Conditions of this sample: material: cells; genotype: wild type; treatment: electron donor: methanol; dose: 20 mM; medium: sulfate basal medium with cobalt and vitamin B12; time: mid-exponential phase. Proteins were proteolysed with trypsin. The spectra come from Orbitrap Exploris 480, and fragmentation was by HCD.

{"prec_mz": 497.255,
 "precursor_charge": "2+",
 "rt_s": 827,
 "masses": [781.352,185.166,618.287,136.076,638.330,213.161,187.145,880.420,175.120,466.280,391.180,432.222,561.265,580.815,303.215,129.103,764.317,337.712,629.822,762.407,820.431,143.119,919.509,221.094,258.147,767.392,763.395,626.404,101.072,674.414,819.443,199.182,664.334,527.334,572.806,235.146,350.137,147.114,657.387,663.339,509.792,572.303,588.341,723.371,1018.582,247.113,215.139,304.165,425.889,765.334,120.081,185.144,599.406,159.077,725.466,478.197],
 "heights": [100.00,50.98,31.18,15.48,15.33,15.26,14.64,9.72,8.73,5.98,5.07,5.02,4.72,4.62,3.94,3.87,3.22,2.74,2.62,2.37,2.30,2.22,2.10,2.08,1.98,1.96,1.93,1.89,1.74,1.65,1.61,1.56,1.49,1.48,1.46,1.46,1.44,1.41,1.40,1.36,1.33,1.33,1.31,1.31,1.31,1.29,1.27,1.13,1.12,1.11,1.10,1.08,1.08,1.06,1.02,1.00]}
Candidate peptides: {"LVYGEQER": 0.99}
Modified residues: none
Cleavages seen: 7 of 7
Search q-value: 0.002
Measured neutral mass: 992.495 Da
Order not shown by the fragments: none
Peaks accounted for:
- immonium Q, 101.072
- immonium Y, 136.076
- y1, 175.120
- a2, 185.166
- b2, 213.161
- YG internal, 221.094
- y2, 304.165
- YGE internal, 350.137
- y6++, 391.180
- y3, 432.222
- YGEQ internal, 478.197
- y4, 561.265
- y5, 618.287
- y6, 781.352
- y7, 880.420
Likely interfering peptide: RVLTGVVVSDKADK (3+), giving y1 147.114, b5 527.334, b6 626.404, y6 663.339, b7 725.466, y7 762.407